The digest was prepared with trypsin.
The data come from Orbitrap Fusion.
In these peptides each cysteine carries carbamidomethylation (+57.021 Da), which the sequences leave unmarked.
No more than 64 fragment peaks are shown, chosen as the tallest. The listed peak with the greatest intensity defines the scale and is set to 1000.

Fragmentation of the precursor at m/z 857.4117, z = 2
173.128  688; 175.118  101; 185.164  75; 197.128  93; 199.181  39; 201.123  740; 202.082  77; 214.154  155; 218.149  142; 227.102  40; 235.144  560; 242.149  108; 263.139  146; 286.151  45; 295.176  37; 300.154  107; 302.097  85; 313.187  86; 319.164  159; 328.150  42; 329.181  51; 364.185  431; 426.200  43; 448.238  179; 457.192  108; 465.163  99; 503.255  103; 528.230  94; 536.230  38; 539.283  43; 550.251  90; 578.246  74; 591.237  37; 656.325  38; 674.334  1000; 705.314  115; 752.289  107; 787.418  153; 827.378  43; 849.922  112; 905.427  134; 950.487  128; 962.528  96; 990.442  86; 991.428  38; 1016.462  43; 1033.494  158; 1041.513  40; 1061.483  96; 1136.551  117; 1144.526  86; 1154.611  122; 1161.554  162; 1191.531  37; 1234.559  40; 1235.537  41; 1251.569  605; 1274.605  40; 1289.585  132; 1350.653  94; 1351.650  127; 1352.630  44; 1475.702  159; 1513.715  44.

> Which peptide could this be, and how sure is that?
TVYVN[+0.9840]GEYLPETEAK
Est. probability: 99%

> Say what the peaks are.
218.149: y2, 448.238: y4, 674.334: y6, 787.418: y7, 950.487: y8, 1136.551: y10, 1251.569: y11, 1350.653: y12, 1513.715: y13, 201.123: b2, 364.185: b3, 329.181: y3-H2O, 656.325: y6-H2O, 1234.559: y11-NH3, 173.128: a2, 227.102: int(PE), 235.144: int(VY-CO), 263.139: int(VY), 302.097: int(N[+0.9840]GE), 328.150: int(PET), 457.192: int(PETE), 465.163: int(N[+0.9840]GEY), 528.230: int(PETEA), 1351.650: y12 13C

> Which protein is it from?
Probable branched-chain-amino-acid aminotransferase (SPO3604, Q5LMF9, Ruegeria pomeroyi), residues 4 to 18.